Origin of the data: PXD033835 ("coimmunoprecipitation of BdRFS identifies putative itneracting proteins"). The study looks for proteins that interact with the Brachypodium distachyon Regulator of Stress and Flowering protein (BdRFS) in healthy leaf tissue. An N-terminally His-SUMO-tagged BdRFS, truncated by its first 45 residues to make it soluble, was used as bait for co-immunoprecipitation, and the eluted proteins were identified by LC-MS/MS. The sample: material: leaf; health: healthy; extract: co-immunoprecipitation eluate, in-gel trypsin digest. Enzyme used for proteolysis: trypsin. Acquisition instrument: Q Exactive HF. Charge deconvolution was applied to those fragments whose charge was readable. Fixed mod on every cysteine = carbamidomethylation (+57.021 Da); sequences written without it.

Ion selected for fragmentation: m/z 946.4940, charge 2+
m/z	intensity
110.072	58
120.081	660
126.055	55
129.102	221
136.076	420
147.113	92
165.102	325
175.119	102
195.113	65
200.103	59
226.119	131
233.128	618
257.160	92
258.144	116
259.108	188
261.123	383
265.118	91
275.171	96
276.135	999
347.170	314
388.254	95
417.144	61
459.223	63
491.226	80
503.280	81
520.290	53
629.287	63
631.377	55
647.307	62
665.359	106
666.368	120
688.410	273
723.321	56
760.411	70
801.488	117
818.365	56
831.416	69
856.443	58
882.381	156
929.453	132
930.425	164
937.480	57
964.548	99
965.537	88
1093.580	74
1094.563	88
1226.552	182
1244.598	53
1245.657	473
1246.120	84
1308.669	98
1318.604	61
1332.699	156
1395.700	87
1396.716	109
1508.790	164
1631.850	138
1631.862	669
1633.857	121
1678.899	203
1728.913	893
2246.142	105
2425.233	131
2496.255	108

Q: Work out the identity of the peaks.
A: {"120.081": "imm(F)", "129.102": "y1-H2O", "136.076": "imm(Y)", "147.113": "y1", "195.113": "internal-PP", "233.128": "a2", "257.160": "y2-H2O", "258.144": "y2-NH3", "261.123": "b2", "275.171": "y2", "276.135": "internal-FQ", "388.254": "y3", "459.223": "b4", "503.280": "y4", "629.287": "b6-H2O", "631.377": "y5", "647.307": "b6", "856.443": "y15-NH3^2", "937.480": "parent-H2O^2", "1631.862": "y14", "1728.913": "y15"}

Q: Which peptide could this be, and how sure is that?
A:
- YPPTTSPFQIEKDIQK - very high, 99%

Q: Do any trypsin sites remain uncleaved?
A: The chain stayed uncut after K12, which makes 1.

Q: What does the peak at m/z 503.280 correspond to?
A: m/z: 503.280 | Ion: y4 | Description: the last 4 residues (DIQK), charge 1+

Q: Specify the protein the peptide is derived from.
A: Glutathione peroxidase (LOC100823240, I1H099), residues 207 to 222.

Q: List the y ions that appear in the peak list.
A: y1, y2, y3, y4, y5, y14 and y15.